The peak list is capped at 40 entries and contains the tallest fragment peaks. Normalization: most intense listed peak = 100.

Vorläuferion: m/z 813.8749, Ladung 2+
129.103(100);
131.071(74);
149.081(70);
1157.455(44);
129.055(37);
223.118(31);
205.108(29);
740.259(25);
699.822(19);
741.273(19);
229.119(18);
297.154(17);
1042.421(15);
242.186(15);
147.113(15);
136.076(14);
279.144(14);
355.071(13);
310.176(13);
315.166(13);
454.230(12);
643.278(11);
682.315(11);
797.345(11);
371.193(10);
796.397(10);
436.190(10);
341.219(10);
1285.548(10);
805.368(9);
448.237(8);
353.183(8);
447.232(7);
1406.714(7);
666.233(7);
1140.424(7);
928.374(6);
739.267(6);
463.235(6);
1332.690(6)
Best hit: LDLKDNMDNNGSYK
Certainty: 99%
Formula: C67H107N19O26S | Precursor mass error: -0.2 ppm | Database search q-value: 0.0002 | Protein match: Nucleosome assembly protein (PF3D7_0919000, Q8I2W3) | Residues: 107-120 | Organism: Plasmodium falciparum | Precursor neutral mass: 1625.735 Da
Fragment assignments: 129.103 (y1-H2O), 1157.455 (y10), 699.822 (y12²⁺), 229.119 (b2), 1042.421 (y9), 147.113 (y1), 136.076 (Imm-Y), 310.176 (y2), 454.230 (y4), 643.278 (y11²⁺), 682.315 (y6), 797.345 (y7), 1285.548 (y11), 805.368 (prec-NH3²⁺), 1140.424 (y10-NH3), 928.374 (y8)

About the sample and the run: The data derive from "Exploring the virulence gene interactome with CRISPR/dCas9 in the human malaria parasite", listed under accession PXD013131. The specimen is from Plasmodium falciparum 3D7. Proteolysis: trypsin. Fragmentation: HCD; instrument: Q Exactive HF-X.